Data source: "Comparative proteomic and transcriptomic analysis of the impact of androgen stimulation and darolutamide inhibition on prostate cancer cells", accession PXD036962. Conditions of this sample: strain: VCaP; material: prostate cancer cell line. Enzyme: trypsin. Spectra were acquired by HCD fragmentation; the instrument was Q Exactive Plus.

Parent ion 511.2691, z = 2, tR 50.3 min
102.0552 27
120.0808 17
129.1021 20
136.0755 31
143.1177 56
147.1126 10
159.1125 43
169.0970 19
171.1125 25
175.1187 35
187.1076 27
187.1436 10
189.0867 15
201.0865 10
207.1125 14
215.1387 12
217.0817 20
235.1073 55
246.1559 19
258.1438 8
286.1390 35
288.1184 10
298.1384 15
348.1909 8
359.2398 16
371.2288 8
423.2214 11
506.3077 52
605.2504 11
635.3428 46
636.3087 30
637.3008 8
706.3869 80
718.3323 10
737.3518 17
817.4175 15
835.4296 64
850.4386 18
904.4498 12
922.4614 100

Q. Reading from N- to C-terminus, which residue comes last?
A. R (arginine).

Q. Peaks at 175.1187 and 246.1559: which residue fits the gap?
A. The difference is 71.0372, which corresponds to alanine (A), residue mass 71.0371.

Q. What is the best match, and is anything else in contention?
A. VSEAEFLAR
Assignment confidence: 99%

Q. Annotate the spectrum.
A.
102.06,E immonium
120.08,F immonium
159.11,a2
169.10,b2-18
175.12,y1
187.11,b2
189.09,int SE-28
201.09,int EA
217.08,int SE
246.16,y2
288.12,int SEA
298.14,b3-18
359.24,y3
506.31,y4
706.39,y6
817.42,y7-18
835.43,y7
904.45,y8-18
922.46,y8